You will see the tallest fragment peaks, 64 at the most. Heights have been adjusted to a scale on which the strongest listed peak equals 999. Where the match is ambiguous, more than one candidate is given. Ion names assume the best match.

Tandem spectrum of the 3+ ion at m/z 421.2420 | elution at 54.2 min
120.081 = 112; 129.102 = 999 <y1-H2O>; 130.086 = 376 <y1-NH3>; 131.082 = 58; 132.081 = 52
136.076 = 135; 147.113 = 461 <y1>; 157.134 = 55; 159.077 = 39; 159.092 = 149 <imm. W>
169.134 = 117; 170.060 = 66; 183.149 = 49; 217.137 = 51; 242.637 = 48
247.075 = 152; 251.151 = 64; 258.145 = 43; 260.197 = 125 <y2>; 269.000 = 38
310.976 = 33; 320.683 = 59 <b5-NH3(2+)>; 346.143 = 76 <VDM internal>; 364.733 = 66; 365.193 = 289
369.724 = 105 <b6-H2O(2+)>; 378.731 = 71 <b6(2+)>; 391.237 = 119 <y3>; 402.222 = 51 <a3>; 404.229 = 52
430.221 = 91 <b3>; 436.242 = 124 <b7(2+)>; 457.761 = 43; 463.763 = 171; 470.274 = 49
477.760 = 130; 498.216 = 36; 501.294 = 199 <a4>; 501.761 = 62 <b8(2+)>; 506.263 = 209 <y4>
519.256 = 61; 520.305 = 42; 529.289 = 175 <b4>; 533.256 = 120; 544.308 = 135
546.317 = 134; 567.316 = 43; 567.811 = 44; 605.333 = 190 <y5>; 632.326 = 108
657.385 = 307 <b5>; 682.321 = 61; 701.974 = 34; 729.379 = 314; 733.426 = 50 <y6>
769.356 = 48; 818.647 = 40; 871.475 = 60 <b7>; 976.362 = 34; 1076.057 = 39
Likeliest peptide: WRSVKVDMLK
Estimated confidence: firm, 99%
Other contenders: nothing close
Chemical formula: C57H96N16O14S; Theoretical neutral mass: 1260.7013 Da; Precursor error: +2.3 ppm; Intensity explained: 56%; Bond coverage: 7 of 9; From protein: Protein purity of essence (LOC113494523, A0A7E5VK81); Organism: Trichoplusia ni; Observed mass: 1260.704 Da; Order not fixed by the main ion series: W1-S3

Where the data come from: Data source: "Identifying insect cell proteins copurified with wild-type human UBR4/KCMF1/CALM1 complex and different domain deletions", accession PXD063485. The sample under study is from Trichoplusia ni. Protease for the digest: trypsin. The measurements used Orbitrap Exploris 480 as the mass spectrometer and HCD for fragmentation.